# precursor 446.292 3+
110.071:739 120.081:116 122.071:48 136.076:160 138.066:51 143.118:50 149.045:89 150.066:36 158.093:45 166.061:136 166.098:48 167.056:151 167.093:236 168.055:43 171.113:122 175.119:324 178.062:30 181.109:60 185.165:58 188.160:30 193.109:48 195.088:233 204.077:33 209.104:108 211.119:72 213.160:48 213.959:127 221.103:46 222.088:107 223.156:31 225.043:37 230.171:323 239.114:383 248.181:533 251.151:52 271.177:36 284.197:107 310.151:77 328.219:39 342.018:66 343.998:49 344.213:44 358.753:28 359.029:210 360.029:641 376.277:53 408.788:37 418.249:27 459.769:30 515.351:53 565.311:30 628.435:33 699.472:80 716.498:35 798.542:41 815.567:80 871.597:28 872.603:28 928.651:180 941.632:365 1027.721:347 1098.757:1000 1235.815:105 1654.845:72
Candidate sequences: {"THAVLVALK(+229.16)R": "very strong"}
Mods: a TMT 6/10/11-plex tag on K9; Elemental formula: C58[13C]4H110N17[15N]O14; Share of listed intensity explained: 52%; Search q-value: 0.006; Order not fixed by the main ion series: A7-K9
Assigned peaks: y1 (175.12) | y4 (716.50) | y4++ (358.75) | y5 (815.57) | y6 (928.65) | y7 (1027.72) | y8 (1098.76) | y9 (1235.82) | b2 (239.11) | b3 (310.15) | y1-NH3 (158.09) | y2-NH3 (515.35) | y3-NH3 (628.44) | y4-NH3 (699.47) | y5-NH3 (798.54) | b2-H2O (221.10) | a2 (211.12) | internal-AV-CO (143.12) | internal-AV (171.11) | internal-HA-CO (181.11) | internal-VL-CO (185.17) | internal-HA (209.10) | internal-VL (213.16) | internal-AVL (284.20) | immonium H (110.07) | intact tag (230.17)

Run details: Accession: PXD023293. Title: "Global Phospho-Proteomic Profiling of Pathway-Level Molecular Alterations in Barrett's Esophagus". Sample species: Homo sapiens. Recorded for this sample: material: esophageal biopsy; multiplexed: Barrett's esophagus, paired adjacent normal and non-Barrett's control biopsies. Proteolysis: trypsin. Acquisition was done on Q Exactive HF-X. Multiply charged fragments may be listed at their singly charged m/z, since the data were charge-deconvoluted.